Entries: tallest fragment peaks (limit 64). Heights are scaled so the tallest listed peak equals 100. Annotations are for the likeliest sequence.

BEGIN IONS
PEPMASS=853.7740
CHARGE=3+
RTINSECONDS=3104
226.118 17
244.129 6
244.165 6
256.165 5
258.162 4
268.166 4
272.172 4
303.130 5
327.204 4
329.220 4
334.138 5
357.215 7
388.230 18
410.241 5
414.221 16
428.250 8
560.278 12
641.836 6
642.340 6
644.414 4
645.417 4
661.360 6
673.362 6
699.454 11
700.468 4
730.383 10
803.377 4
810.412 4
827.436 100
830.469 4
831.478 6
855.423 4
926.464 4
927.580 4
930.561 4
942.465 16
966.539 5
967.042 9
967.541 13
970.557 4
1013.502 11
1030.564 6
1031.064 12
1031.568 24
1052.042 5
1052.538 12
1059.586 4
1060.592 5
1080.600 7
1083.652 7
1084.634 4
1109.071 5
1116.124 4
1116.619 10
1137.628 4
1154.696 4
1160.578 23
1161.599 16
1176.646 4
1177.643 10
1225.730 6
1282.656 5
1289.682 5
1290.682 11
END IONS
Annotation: 226.118 is b3-H2O, 244.129 is b3, 256.165 is internal-ALA, 268.166 is internal-PGL, 327.204 is internal-ALAA, 329.220 is a4, 334.138 is internal-FAD, 357.215 is b4, 388.230 is y4, 410.241 is b5-H2O, 414.221 is y9++, 428.250 is b5, 560.278 is y6, 641.836 is b13-H2O++, 642.340 is b13-H2O++ isotope, 673.362 is y7, 730.383 is y8, 810.412 is y9-NH3, 827.436 is y9, 942.465 is y10, 970.557 is b10, 1013.502 is y11, 1160.578 is y12, 1282.656 is b13-H2O
Peptide: ATALAATEKLNDTVFADPGLGDGGVR, very likely, 90%
Monoisotopic mass: 2558.2976 Da
Precursor mass error: +1.0 ppm
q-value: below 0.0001
Protein: MarR-family transcriptional regulator (FRAAL5864, Q0RDH3)
Neutral mass: 2558.300 Da
Order taken from the database: A1-A3, A6-L10, N11-V14, G21-D22, G23-R26

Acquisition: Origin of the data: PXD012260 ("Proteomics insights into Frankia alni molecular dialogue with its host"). The sample is from Frankia alni ACN14a. Sample details: strain: ACN14a. The protease used was trypsin. Data acquired on Q Exactive.